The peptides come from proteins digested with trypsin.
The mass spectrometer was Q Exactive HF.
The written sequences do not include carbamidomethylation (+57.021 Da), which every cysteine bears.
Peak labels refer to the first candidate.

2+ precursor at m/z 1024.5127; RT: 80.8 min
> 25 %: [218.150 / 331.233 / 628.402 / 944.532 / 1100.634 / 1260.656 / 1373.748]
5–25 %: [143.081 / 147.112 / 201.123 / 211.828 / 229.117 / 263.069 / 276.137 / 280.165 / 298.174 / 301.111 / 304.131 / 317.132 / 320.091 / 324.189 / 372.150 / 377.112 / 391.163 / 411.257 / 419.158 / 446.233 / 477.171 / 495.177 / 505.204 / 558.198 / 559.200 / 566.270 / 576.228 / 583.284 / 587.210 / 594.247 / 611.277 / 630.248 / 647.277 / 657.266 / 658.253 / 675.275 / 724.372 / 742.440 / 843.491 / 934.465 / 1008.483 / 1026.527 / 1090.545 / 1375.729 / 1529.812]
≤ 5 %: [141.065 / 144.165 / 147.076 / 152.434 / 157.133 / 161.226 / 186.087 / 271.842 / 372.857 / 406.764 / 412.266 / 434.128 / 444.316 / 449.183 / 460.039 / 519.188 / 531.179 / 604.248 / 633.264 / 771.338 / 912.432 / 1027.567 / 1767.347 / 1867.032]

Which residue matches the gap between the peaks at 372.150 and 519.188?
Peak-to-peak difference 147.038; matches methionine (M) with oxidation, residue mass 147.035.

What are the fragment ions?
b2	143.081
y1	147.112
internal AN	186.087
y2-NH3	201.123
y2	218.150
internal DM[Oxidation]	263.069
internal PSL-H2O	280.165
internal PSL	298.174
internal AND	301.111
internal M[Oxidation]GV	304.131
internal CGV	317.132
internal DM[Oxidation]G	320.091
y3	331.233
b4	372.150
internal NDM[Oxidation]	377.112
internal PSLI	411.257
internal PSLI iso1	412.266
internal DM[Oxidation]GV	419.158
internal NDM[Oxidation]G	434.128
y4	444.316
b5	519.188
b6-H2O	558.198
b7-CH4SO	611.277
y6	628.402
a7	647.277
b7-H2O	657.266
b7-NH3	658.253
b7	675.275
y7	742.440
b8-NH3	771.338
y8	843.491
y9	944.532
y11	1100.634
y12	1260.656
y13	1373.748
y15	1529.812

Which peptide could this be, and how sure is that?
AANDM[Oxidation]GVICGVTTNPSLIAK [0.99]

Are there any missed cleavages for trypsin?
No.

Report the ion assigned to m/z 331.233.
The identity of the m/z 331.233 peak is y3: the last 3 residues (IAK), charge 1+.